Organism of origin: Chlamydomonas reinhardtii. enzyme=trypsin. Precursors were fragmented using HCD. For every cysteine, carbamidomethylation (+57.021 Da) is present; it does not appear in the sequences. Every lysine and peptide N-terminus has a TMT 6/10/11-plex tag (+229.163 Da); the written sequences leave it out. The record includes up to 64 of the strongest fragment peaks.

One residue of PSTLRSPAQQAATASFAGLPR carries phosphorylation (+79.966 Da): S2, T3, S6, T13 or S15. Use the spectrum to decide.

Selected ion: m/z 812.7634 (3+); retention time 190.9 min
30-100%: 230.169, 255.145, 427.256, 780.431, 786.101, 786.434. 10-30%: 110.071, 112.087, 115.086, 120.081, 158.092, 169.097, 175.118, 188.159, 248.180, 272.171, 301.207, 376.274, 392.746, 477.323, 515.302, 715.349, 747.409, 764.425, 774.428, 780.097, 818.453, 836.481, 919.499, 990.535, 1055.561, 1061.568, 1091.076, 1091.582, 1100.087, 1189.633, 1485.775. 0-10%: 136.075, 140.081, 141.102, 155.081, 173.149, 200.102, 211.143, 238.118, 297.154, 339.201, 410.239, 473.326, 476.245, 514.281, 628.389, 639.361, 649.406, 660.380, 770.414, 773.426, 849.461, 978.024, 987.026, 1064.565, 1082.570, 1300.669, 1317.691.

The peptide is PSTLRS[+79.9663]PAQQAATASFAGLPR; the site is S6. Checked against b5++ at 392.746, b3 at 515.302 and b4 at 628.389: S6 fits, no fit for T3. Evidence: b5++ at 392.746, b3 at 515.302 and b4 at 628.389. Fits S6. Does not fit S2. The observation of y10 at 990.535, y11 at 1061.568 and y15 at 1485.775 is consistent with S6 and inconsistent with T13.

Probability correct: 90%
Peak identities: imm. R-NH3 = 112.087, imm. F = 120.081, y1-NH3 = 158.092, y1 = 175.118, tag ion = 230.169, y2-NH3 = 255.145, y2 = 272.171, internal PAQ = 297.154, internal AGLP = 339.201, b5++ = 392.746, b6-H3PO4++ = 427.256, b6++ = 476.245, b3 = 515.302, b4 = 628.389, b10-H3PO4++ = 639.361, y6 = 660.380, b11-NH3++ = 715.349, y7 = 747.409, p-H3PO4+++ = 780.097, y8 = 818.453, y9 = 919.499, y10 = 990.535, y11 = 1061.568, y12 = 1189.633, y13-NH3 = 1300.669, y13 = 1317.691, y15 = 1485.775